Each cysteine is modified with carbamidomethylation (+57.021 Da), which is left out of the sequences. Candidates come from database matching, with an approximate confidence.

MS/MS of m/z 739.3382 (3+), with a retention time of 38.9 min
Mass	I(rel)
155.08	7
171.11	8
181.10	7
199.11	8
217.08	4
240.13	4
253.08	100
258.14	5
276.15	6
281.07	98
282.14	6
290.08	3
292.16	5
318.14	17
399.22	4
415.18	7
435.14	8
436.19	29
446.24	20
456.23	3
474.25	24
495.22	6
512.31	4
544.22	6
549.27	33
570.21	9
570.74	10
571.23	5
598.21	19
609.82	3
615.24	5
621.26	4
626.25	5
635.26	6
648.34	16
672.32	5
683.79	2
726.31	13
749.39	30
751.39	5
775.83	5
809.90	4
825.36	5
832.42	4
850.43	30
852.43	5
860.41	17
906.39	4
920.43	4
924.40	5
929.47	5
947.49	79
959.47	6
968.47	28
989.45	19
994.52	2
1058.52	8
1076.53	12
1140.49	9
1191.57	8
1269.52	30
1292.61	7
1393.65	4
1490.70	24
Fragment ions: none
Sequence: no reliable match
Measured neutral mass: 2214.993 Da

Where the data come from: Sample: Homo sapiens. Plasma depleted of six abundant proteins (Hu6 affinity cartridge), short SDS-PAGE migration, single band excised, trypsin digestion, label-free LC-MS/MS on Q Exactive HF. Sample conditions: material: depleted plasma; treatment: adalimumab; clinical group: axial spondyloarthritis, non-responder. The peptides come from proteins digested with trypsin. Instrument = Q Exactive HF.